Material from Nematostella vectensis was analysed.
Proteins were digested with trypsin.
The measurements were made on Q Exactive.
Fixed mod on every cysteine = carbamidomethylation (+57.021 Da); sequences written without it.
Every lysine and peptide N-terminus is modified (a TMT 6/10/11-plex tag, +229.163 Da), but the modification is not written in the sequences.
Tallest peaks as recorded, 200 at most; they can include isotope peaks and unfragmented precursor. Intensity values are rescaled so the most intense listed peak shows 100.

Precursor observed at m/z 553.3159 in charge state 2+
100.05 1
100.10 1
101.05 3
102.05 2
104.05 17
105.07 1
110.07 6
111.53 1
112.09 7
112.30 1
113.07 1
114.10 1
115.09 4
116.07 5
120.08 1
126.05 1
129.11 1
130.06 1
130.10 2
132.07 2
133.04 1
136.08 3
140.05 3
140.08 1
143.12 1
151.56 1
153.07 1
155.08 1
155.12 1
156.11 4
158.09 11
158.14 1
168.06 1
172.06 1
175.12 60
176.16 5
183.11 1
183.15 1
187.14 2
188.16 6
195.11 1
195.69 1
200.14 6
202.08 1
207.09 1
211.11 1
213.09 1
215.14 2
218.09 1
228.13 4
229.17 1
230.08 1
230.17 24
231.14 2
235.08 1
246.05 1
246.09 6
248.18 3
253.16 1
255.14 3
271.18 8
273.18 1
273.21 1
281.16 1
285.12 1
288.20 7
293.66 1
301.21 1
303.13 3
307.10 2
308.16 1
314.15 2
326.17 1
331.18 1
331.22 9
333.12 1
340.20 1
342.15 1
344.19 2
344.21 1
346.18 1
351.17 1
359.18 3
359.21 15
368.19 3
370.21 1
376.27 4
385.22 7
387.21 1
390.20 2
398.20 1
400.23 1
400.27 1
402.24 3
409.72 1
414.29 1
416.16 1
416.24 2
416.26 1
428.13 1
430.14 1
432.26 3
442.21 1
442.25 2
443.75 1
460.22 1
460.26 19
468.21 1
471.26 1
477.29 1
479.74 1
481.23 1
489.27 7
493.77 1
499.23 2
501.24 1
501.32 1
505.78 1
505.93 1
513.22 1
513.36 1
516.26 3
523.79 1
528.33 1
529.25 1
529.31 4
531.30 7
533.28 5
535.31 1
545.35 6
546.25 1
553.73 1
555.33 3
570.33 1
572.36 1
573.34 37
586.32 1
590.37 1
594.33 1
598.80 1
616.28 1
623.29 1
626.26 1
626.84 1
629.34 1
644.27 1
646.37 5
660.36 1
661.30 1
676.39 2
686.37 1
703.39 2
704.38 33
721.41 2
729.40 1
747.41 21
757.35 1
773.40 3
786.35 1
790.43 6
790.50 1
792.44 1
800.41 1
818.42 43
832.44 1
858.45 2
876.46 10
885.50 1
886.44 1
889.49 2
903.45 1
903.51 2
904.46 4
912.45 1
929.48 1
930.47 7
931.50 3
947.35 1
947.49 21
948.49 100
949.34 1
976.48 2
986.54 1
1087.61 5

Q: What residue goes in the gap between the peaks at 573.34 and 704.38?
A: The residue matching the gap of 131.04 is methionine (M), residue mass 131.04.

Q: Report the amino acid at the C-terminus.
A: That is arginine (R).

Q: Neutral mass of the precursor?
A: 1104.617 Da = 2 × (m/z − 1.00728).

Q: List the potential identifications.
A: ETIMNIR
Confidence: 0.99

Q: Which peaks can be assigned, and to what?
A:
175.12 → y1
818.42 → b5
573.34 → b3
704.38 → b4
230.17 → tag ion
747.41 → y6
460.26 → b2
104.05 → Imm-M
359.21 → b1
158.09 → y1-NH3
331.22 → a1
271.18 → y2-NH3
385.22 → y3-NH3
112.09 → Imm-R-NH3
288.20 → y2
200.14 → internal-NI-CO
545.35 → a3
790.43 → a5
246.09 → internal-MN
646.37 → y5
533.28 → y4
228.13 → internal-NI
516.26 → y4-NH3
555.33 → b3-H2O
402.24 → y3
432.26 → a2
676.39 → a4
215.14 → internal-TI
442.25 → b2-H2O
187.14 → internal-TI-CO
102.05 → Imm-E
800.41 → b5-H2O
729.40 → y6-H2O
129.11 → Imm-R
218.09 → internal-MN-CO
686.37 → b4-H2O
629.34 → y5-NH3
346.18 → internal-TIM

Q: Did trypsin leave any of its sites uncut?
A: Missed cleavages: none.

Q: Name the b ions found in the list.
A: b1, b2, b3, b4 and b5.

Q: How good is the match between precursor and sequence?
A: The error is +0.7 ppm relative to the theoretical m/z of 553.3155.